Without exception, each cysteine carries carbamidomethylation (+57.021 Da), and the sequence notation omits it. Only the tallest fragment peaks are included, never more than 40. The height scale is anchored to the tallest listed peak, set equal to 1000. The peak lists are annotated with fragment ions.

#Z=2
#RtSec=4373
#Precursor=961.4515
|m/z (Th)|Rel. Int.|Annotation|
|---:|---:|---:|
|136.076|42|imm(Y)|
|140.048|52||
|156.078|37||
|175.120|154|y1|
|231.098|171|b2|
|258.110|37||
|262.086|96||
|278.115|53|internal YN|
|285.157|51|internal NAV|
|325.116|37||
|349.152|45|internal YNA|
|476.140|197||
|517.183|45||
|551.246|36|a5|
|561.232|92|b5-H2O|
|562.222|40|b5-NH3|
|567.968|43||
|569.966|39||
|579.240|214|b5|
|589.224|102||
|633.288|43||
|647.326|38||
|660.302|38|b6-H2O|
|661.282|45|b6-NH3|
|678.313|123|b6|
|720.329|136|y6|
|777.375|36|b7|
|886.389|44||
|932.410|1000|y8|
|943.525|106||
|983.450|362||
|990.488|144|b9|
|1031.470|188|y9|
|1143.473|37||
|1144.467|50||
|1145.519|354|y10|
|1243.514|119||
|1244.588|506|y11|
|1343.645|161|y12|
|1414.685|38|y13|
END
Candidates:
#1 TEYNAVVNVPDTNSNER: 99%
Calculated monoisotopic mass: 1920.8813 Da | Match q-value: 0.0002 | Source protein: K Homology domain-containing protein (NEMVEDRAFT_v1g170326, A7SGC0) | Organism: Nematostella vectensis | Measured neutral mass: 1920.888 Da | Order not shown by the fragments: T1-E2, Y3-N4, P10-D11, T12-E16

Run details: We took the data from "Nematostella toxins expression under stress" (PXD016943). Sampled organism(s): Nematostella vectensis. Conditions of this sample: material: whole polyps (3 females pooled); strain: North Carolina population; treatment: control (20 °C, normal conditions). Protease: trypsin. Spectra were recorded on Q Exactive using HCD fragmentation.